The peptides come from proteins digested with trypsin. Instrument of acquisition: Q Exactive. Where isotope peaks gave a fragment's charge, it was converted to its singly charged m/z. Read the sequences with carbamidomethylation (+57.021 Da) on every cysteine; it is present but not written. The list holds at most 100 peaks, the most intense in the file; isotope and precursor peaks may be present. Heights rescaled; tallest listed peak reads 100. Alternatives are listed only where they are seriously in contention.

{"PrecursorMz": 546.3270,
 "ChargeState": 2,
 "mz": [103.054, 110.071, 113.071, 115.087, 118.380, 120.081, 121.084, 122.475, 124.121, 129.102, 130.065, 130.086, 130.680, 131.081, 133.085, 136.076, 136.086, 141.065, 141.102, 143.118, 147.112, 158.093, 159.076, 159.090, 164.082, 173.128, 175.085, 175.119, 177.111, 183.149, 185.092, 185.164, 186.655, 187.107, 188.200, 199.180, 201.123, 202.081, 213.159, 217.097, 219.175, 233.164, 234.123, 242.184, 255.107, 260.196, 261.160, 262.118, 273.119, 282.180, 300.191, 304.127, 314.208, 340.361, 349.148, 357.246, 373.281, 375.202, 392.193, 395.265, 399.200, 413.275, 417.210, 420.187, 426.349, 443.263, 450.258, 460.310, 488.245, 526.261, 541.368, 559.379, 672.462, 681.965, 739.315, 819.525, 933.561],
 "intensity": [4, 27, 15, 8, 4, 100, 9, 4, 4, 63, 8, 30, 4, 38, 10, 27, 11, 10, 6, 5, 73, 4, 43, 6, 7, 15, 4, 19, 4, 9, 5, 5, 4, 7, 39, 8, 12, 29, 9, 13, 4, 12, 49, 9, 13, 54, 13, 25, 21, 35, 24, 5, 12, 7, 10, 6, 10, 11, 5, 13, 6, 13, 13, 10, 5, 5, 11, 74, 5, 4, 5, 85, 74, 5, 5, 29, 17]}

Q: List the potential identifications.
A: ASNFLVSLLK (confidence 99%)

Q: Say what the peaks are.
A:
* 147.11 = y1
* 260.20 = y2
* 373.28 = y3
* 460.31 = y4
* 559.38 = y5
* 672.46 = y6
* 819.53 = y7
* 159.08 = b2
* 273.12 = b3
* 420.19 = b4
* 129.10 = y1-H2O
* 130.09 = y1-NH3
* 242.18 = y2-H2O
* 541.37 = y5-H2O
* 141.07 = b2-H2O
* 255.11 = b3-H2O
* 131.08 = a2
* 392.19 = a4
* 173.13 = internal SL-CO
* 185.16 = internal LV-CO
* 187.11 = internal VS
* 201.12 = internal SL
* 202.08 = internal SN
* 213.16 = internal LV
* 233.16 = internal FL-CO
* 234.12 = internal NF-CO
* 261.16 = internal FL
* 262.12 = internal NF
* 282.18 = internal LVS-H2O
* 300.19 = internal LVS
* 314.21 = internal SLL
* 349.15 = internal SNF
* 375.20 = internal NFL
* 413.28 = internal LVSL
* 120.08 = immonium F
* 121.08 = immonium F M+1

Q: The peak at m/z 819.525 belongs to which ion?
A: m/z 819.525 is due to y7, that is, the last 7 residues (FLVSLLK), charge 1+.